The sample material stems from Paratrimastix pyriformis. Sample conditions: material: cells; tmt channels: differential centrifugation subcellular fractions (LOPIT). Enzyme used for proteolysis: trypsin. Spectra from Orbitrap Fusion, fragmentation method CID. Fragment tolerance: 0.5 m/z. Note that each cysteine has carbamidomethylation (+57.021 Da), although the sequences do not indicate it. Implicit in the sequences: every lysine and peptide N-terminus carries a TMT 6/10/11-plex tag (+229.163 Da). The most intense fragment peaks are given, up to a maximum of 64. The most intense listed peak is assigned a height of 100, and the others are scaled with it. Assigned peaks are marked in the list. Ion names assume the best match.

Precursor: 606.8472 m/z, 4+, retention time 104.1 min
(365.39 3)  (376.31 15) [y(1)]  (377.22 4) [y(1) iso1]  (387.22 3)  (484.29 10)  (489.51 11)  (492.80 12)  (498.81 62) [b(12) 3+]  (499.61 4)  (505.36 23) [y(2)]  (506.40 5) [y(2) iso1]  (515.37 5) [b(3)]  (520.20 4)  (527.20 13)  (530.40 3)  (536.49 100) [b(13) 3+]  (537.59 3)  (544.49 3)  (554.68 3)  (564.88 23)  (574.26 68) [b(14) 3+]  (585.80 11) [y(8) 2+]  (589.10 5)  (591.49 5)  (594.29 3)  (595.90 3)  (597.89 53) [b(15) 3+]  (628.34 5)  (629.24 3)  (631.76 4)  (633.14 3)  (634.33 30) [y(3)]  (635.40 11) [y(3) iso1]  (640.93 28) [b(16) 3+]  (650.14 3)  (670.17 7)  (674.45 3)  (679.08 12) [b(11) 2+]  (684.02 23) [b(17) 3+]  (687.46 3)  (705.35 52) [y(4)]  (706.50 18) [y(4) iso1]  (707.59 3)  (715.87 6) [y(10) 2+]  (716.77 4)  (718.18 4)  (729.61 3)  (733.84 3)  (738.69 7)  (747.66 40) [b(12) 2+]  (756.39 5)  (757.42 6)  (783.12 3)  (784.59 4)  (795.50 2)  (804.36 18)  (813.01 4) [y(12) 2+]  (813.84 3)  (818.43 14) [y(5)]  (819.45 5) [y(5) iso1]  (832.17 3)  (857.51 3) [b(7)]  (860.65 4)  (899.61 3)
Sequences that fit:
1. TAIITAGHNFTHLIAEEK (99%)
Mods: only the fixed ones | Formula: C104[13C]8H180N26[15N]2O31 | Calculated mass: 2423.3578 Da | Matched intensity: 74% | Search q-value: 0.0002 | Neutral mass: 2423.360 Da | Order taken from the database: T1-I3, I4-A6, N9-F10